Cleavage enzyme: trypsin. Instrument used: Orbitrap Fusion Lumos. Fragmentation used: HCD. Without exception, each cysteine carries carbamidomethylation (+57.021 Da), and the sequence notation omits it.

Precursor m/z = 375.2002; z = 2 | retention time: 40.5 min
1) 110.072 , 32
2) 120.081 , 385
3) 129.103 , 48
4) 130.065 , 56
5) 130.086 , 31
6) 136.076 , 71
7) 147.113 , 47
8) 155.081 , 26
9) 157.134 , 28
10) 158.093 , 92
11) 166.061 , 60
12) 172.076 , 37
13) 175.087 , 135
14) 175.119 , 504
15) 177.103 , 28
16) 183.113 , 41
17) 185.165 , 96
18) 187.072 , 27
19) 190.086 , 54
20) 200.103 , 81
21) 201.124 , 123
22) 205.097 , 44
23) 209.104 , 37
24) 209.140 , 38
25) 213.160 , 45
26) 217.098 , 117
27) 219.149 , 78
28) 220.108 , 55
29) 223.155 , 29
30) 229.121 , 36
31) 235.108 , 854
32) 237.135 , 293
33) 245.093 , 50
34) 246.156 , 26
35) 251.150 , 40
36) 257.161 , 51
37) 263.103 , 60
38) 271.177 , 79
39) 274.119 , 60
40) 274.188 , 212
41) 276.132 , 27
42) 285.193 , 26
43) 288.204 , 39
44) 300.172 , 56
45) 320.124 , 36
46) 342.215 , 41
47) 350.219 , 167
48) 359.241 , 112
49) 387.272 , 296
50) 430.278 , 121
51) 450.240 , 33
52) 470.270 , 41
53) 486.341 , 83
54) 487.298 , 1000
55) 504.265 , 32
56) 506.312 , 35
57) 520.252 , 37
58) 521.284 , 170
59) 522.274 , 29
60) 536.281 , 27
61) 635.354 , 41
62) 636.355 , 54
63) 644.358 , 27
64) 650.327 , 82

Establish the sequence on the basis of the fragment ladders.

Precursor record: m/z 375.2002 | charge 2+ | neutral mass 748.386 Da.

y series, read from the C-terminus, beginning at water plus a proton (19.018):
y1 175.119: +156.101 = R
y2 288.204: +113.085 = L/I
y3 359.241: +71.037 = A
y4 430.278: +71.037 = A
y5 487.298: +57.020 = G
Remaining mass between the last y ion and MH+: 262.10 = a gap consistent with D + F, or M + M

In the b series, reading runs from the N-terminus and begins at a proton (1.007):
b2 263.103: +262.096 = a gap consistent with D + F, or M + M
b3 320.124: +57.021 = G

Result: [262.096 Da]GAALR, incomplete where a mass is shown. Leu and Ile weigh the same, so both are written L.

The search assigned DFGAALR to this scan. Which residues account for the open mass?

262.096 Da is DF, whose residues add up to 262.095.
Calculated mass 748.387 Da; observed 748.386 Da.

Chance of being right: 99%
Peaks accounted for: 175.119 y1, 288.204 y2, 359.241 y3, 430.278 y4, 487.298 y5, 263.103 b2, 320.124 b3, 158.093 y1-NH3, 271.177 y2-NH3, 342.215 y3-NH3, 470.270 y5-NH3, 245.093 b2-H2O, 235.108 a2, 177.103 int(FG-CO), 200.103 int(GAA), 205.097 int(FG), 276.132 int(FGA), 120.081 imm. F
Likely interfering peptide: VHIVGEVLVR, 3+, precursor 374.23. Ions: 237.135 b2, 274.188 y2, 350.219 b3, 387.272 y3, 486.341 y4, 506.312 b5, 635.354 b6